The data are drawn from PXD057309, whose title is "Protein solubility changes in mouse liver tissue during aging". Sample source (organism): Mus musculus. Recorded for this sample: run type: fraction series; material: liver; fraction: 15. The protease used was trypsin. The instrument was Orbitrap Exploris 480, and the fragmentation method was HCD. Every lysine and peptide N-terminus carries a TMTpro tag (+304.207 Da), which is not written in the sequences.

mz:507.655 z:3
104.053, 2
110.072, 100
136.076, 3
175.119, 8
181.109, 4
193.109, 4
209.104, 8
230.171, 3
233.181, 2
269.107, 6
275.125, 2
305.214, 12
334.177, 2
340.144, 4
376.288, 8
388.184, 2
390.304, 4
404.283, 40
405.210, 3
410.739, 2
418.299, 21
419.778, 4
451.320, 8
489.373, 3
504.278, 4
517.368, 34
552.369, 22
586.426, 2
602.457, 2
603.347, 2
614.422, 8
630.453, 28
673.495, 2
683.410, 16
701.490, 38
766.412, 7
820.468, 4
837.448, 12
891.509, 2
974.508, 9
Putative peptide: LVIAHMTK
Conf.: 99%
PTMs: only the fixed ones; Formula: C57[13C]14H123N13[15N]4O16S; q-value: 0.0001; Taxon: Mus musculus; Order taken from the database: none
Assigned peaks:
mz,ion
104.053,M immonium
110.072,H immonium
181.109,internal AH-CO
209.104,internal AH
269.107,internal HM
305.214,intact tag
340.144,internal AHM
390.304,a1
410.739,y4²⁺
418.299,b1
419.778,b5²⁺
451.320,y1
489.373,a2
517.368,b2
552.369,y2
602.457,a3
630.453,b3
673.495,a4
683.410,y3
701.490,b4
820.468,y4
891.509,y5